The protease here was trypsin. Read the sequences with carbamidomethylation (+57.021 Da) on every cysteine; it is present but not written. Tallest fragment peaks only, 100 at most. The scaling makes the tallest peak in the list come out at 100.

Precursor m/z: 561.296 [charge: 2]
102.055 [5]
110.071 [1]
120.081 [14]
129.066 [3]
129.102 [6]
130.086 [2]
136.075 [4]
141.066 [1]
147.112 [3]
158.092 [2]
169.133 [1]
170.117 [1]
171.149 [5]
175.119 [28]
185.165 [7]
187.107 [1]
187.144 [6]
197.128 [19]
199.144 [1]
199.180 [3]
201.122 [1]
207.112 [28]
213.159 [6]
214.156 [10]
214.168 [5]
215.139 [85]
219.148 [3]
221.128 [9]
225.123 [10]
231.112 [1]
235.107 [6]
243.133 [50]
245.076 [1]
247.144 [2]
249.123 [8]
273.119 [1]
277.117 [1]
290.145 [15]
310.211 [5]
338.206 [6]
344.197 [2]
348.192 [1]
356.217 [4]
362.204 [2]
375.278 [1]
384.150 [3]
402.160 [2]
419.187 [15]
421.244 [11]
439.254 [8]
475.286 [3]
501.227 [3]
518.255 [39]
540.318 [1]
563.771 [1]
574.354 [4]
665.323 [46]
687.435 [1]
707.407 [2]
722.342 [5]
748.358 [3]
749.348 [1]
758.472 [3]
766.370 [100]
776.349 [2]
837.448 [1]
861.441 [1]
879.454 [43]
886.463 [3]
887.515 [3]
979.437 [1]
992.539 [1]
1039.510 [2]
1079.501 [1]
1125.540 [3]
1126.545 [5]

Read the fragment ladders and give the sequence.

The 2+ precursor at m/z 561.296 corresponds to a neutral mass of 1120.577 Da.

y series, reading in from the C-terminus, initial value water plus a proton (19.018):
y1 175.119: +156.101 = R
y2 290.145: +115.026 = D
y3 419.187: +129.042 = E
y4 518.255: +99.068 = V
y5 665.323: +147.068 = F
y6 766.370: +101.047 = T
y7 879.454: +113.084 = L/I
y8 992.539: +113.085 = L/I
Mass difference, last y ion to MH+: 129.05 = E

b fragments, read from the N-terminus, starting with one proton (1.007):
b2 243.133: +242.126 = possibly E + L/I, or K + N
b3 356.217: +113.084 = L/I

For the matched peptide, ELITFVEDR, the calculated mass is 1120.576 Da. The ladders do not distinguish L from I.

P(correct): 99%
Peak labels: 766.370: y6, 215.139: a2, 243.133: b2, 665.323: y5, 879.454: y7, 518.255: y4, 175.119: y1, 419.187: y3, 290.145: y2, 120.081: immonium F, 225.123: b2-H2O, 221.128: TF-CO internal, 439.254: b4-H2O, 249.123: TF internal, 338.206: b3-H2O, 102.055: a1, 356.217: b3, 748.358: y6-H2O, 501.227: y4-NH3, 219.148: FV-CO internal, 344.197: ITF-H2O internal, 362.204: ITF internal, 158.092: y1-NH3, 402.160: y3-NH3, 247.144: FV internal, 348.192: TFV internal, 861.441: y7-H2O, 749.348: y6-NH3, 992.539: y8, 273.119: y2-NH3, 245.076: ED internal, 231.112: TF-H2O internal